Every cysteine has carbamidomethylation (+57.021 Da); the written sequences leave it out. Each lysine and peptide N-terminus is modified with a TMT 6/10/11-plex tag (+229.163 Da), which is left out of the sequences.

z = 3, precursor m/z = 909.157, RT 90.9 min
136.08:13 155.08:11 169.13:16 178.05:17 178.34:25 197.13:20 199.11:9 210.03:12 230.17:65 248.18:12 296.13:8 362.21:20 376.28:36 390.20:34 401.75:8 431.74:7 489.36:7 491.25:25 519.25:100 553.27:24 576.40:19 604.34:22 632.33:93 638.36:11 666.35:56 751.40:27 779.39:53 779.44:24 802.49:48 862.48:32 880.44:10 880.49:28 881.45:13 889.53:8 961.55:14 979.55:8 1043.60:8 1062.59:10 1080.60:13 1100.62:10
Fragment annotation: 136.08 imm Y, 155.08 GP internal, 169.13 PV-CO internal, 197.13 PV internal, 199.11 TP internal, 230.17 cleaved tag, 362.21 a(1), 376.28 y(1), 390.20 b(1), 401.75 y(5)^2, 489.36 y(2), 553.27 b(2), 576.40 y(3), 638.36 a(3), 666.35 b(3), 779.44 b(4), 802.49 y(5), 862.48 b(5)-H2O, 880.49 b(5), 889.53 y(6), 961.55 b(6)-H2O, 979.55 b(6), 1043.60 y(8), 1062.59 b(7)-H2O, 1080.60 b(7), 1100.62 y(9)
Potential peptides:
1) CYLITVTPVYADGPGSPESIK - 99%
Elemental formula: C118[13C]8H199N25[15N]2O37S; Calculated monoisotopic mass: 2724.4450 Da; Share of listed intensity explained: 57%; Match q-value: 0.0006

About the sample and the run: Species listed for the study: Homo sapiens and Rattus norvegicus. The peptides come from proteins digested with trypsin. Peptides were fragmented with HCD and the spectra were recorded on Orbitrap Fusion Lumos.